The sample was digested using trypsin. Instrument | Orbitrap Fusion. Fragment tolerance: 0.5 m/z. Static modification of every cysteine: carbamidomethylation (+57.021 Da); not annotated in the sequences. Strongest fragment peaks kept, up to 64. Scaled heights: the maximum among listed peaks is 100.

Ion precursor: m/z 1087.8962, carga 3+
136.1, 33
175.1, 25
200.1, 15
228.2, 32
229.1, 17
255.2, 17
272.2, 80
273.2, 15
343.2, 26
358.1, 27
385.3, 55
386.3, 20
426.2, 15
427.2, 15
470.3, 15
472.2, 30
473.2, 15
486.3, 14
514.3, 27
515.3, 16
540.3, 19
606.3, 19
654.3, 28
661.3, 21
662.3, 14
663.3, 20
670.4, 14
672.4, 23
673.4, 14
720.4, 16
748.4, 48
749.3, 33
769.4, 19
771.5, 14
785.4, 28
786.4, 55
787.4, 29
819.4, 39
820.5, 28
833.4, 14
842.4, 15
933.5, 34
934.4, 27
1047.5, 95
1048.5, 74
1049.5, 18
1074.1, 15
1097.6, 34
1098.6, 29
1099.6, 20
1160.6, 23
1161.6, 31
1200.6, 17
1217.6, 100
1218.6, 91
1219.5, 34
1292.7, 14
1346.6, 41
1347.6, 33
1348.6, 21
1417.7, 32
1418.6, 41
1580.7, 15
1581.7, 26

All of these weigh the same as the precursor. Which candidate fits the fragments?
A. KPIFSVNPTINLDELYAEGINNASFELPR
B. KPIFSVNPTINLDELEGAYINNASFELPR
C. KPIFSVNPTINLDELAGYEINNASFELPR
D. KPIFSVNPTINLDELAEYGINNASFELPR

KPIFSVNPTINLDELYAEGINNASFELPR, listed as A. Compare the matched b and y ions: 23 for A, 21 for B, 19 for C and 20 for D.

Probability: 99%
Assignments:
175.1	y1
272.2	y2
385.3	y3
514.3	y4
661.3	y5
748.4	y6
819.4	y7
933.5	y8
1047.5	y9
1160.6	y10
1217.6	y11
1346.6	y12
1417.7	y13
1580.7	y14
486.3	b4
672.4	b6
786.4	b7
1097.6	b10
606.3	b11 2+
663.3	b12 2+
720.4	b13 2+
785.4	b14 2+
255.2	y2-NH3
1200.6	y11-NH3
1074.1	y19-H2O 2+
769.4	b7-NH3
136.1	Y immonium
386.3	y3 M+1
787.4	b7 M+1
1048.5	y9 M+1
1098.6	b10 M+1
1218.6	y11 M+1
1347.6	y12 M+1